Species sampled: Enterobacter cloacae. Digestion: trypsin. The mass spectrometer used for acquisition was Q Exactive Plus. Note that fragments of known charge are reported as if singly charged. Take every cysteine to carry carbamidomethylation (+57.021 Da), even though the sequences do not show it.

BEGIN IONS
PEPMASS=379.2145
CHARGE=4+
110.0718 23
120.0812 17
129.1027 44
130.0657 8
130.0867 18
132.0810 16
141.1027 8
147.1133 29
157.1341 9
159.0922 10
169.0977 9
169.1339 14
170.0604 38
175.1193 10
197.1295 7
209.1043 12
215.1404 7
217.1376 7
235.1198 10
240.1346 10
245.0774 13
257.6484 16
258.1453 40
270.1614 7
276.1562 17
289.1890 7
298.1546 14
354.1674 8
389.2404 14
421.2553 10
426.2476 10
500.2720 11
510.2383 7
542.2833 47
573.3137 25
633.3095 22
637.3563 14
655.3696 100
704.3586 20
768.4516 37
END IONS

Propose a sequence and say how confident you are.
HPHAVLLLDEIEK
Assignment confidence: 0.99

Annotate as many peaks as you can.
ion	m/z
imm(H)	110.0718
y1-H2O	129.1027
y1-NH3	130.0867
y1	147.1133
HA internal	209.1043
b2	235.1198
DE internal	245.0774
y2-H2O	258.1453
y2	276.1562
b3-H2O	354.1674
y3	389.2404
HAVL internal	421.2553
y4-H2O	500.2720
b5	542.2833
y5	633.3095
b6-H2O	637.3563
b6	655.3696
b7	768.4516